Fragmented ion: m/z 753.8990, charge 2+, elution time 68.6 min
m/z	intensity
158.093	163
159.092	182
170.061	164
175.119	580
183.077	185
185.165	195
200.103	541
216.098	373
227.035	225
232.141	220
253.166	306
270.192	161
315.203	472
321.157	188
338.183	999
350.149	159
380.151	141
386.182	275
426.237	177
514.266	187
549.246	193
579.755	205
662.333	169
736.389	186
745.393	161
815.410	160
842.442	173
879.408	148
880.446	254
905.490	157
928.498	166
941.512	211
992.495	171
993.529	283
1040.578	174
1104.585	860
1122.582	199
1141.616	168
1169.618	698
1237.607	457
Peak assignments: 175.119 (y1+ +R); 338.183 (y2+ +Y); 880.446 (y7+); 993.529 (y8+ +L); 1122.582 (y9+ +E); 1237.607 (y10+ +D); 270.192 (b2+ +LR); 514.266 (b4+ +DE); 842.442 (b7+ +LTN); 941.512 (b8+ +V); 1040.578 (b9+ +V); 1169.618 (b10+ +E); 158.093 (y1-NH3+); 321.157 (y2-NH3+); 1104.585 (y9-H2O+); 253.166 (b2-NH3+); 1141.616 (a10+); 745.393 (precursor-NH3++); 216.098 (internal TN)
Hits:
1. LRDELTNVVEYR [almost certain, 99%]
Molecular formula: C65H107N19O22; Precursor mass error: -0.2 ppm; Intensity explained: 60%

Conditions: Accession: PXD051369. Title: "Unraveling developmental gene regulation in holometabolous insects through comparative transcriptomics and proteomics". The analysed material came from Bombyx mori. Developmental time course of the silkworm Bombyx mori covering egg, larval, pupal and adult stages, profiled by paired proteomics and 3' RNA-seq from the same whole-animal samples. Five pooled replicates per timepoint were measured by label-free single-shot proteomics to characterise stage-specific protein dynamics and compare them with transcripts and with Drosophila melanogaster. Experimental condition: material: whole animal; time: egg, freshly laid (white); stage: egg. Proteolysis was carried out with trypsin. Acquisition details: instrument Orbitrap Exploris 480, fragmentation HCD.